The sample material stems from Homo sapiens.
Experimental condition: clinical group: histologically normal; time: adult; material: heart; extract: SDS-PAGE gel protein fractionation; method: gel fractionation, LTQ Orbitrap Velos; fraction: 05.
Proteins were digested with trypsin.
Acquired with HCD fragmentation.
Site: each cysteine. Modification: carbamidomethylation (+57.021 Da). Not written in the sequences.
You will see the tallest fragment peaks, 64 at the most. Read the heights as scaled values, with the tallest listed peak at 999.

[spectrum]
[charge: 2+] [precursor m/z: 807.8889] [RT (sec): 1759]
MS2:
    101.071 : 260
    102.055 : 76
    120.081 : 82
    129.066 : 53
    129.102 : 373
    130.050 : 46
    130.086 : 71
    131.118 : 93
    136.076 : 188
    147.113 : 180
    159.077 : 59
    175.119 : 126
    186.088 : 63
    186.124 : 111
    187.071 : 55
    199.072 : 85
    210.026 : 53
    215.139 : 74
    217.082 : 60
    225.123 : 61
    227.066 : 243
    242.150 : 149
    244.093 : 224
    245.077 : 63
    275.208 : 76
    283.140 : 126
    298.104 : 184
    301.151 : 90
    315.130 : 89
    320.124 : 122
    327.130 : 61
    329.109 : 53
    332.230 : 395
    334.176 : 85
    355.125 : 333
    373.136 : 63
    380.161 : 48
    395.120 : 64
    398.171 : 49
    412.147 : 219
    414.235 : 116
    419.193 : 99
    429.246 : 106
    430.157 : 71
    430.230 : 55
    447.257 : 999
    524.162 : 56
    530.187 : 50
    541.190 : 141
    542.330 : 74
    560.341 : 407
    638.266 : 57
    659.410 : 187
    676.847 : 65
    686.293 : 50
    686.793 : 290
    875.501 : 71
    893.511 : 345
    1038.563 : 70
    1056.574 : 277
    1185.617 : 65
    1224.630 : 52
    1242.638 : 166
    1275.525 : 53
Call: EDQGEYSFVIDGKK (firm)
Mods: none | Theoretical neutral mass: 1613.7573 Da | Precursor mass error: +3.7 ppm | From protein: Titin (TTN, Q8WZ42) | Precursor neutral mass: 1613.763 Da | Residues whose order the peaks leave open: E1-D2, S7-F8
Identified fragments:
y4 447.26
y5 560.34
y3 332.23
y1-H2O 129.10
y8 893.51
b3-H2O 355.13
y9 1056.57
imm(Q) 101.07
b2-H2O 227.07
internal DQ 244.09
b4-H2O 412.15
imm(Y) 136.08
y6 659.41
y1 147.11
y11 1242.64
b5-H2O 541.19
internal IDGK 414.24
internal GK 186.12
y4-H2O 429.25
internal DGK 301.15
internal QGE 315.13
internal SFV 334.18
imm(F) 120.08
a1 102.06
y2 275.21
y5-H2O 542.33
y1-NH3 130.09
y8-H2O 875.50
b4 430.16
y9-H2O 1038.56
y12-H2O^2 676.85
y10 1185.62
internal QG 186.09
b2 245.08
b3 373.14
a2 217.08
internal GE-CO 159.08
y4-NH3 430.23
internal GE 187.07
y11-H2O 1224.63
internal YSF 398.17
internal YSF-H2O 380.16